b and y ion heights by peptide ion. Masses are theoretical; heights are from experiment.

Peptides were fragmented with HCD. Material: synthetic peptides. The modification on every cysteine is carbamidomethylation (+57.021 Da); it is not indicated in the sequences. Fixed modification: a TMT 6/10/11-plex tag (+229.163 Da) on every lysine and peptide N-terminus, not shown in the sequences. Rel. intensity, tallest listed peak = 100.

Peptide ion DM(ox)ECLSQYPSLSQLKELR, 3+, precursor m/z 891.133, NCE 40
175.1190, 37.0 = y1
288.2030, 42.0 = y2
345.1971, 38.0 = b1
387.7554, 1.0 = y4++
417.2456, 6.0 = y3
444.2974, 3.0 = y5++
492.2325, 11.0 = b2
508.3267, 2.0 = y6++
551.8427, 6.0 = y7++
608.3848, 5.0 = y8++
621.2751, 22.0 = b3
651.9008, 4.0 = y9++
700.4271, 52.0 = y10++
774.5035, 10.0 = y4
781.3058, 38.0 = b4
781.9588, 14.0 = y11++
845.9881, 3.0 = y12++
887.5876, 11.0 = y5
894.3898, 15.0 = b5
946.0461, 2.0 = y14++
981.4219, 12.0 = b6
1015.6461, 11.0 = y6
1026.0615, 3.0 = y15++
1090.5828, 2.0 = y16++
1102.6782, 30.0 = y7
1109.4805, 12.0 = b7
1215.7622, 13.0 = y8
1272.5438, 4.0 = b8
1302.7943, 20.0 = y9
1399.8470, 100.0 = y10
1562.9104, 16.0 = y11
1690.9690, 2.0 = y12
1778.0010, 5.0 = y13

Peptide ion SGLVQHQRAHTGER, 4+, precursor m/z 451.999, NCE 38
175.1190, 36.0 = y1
304.1616, 2.0 = y2
317.2022, 5.0 = b1
361.1830, 10.0 = y3
364.5200, 8.0 = y9+++
374.2237, 47.0 = b2
379.2226, 3.0 = b8+++
413.7176, 7.0 = y7++
462.2307, 15.0 = y4
477.7468, 26.0 = y8++
487.3078, 100.0 = b3
490.2798, 3.0 = b7++
546.2763, 47.0 = y9++
568.3303, 7.0 = b8++
586.3762, 24.0 = b4
599.2896, 7.0 = y5
610.3056, 29.0 = y10++
659.8398, 3.0 = y11++
670.3267, 7.0 = y6
714.4348, 8.0 = b5

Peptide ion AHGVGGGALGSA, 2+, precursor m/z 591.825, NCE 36
177.0870, 8.0 = y2
234.1084, 3.0 = y3
301.2073, 3.0 = b1
347.1925, 1.0 = y4
354.7032, 9.0 = b6++
383.2139, 100.0 = b7++
418.2296, 3.0 = y5
418.7325, 69.0 = b8++
438.2662, 5.0 = b2
475.2745, 8.0 = b9++
495.2877, 8.0 = b3
503.7852, 6.0 = b10++
547.3012, 2.0 = b11++
594.3561, 7.0 = b4
651.3776, 3.0 = b5
708.3990, 3.0 = b6
765.4205, 7.0 = b7
836.4576, 19.0 = b8
949.5417, 4.0 = b9
1006.5632, 2.0 = b10

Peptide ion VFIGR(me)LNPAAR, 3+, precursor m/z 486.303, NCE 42
175.1190, 100.0 = y1
207.6266, 9.0 = y4++
246.1561, 13.0 = y2
317.1932, 12.0 = y3
321.1901, 4.0 = y6++
329.2386, 46.0 = b1
408.7683, 11.0 = b5++
414.2459, 61.0 = y4
434.7592, 3.0 = y8++
465.3103, 6.0 = b6++
476.3070, 61.0 = b2
522.3318, 87.0 = b7++
528.2889, 27.0 = y5
564.8354, 17.0 = y10++
570.8582, 9.0 = b8++
589.3911, 17.0 = b3
606.3767, 20.0 = b9++
641.3729, 29.0 = y6
641.8953, 4.0 = b10++
646.4125, 16.0 = b4
1128.6637, 3.0 = y10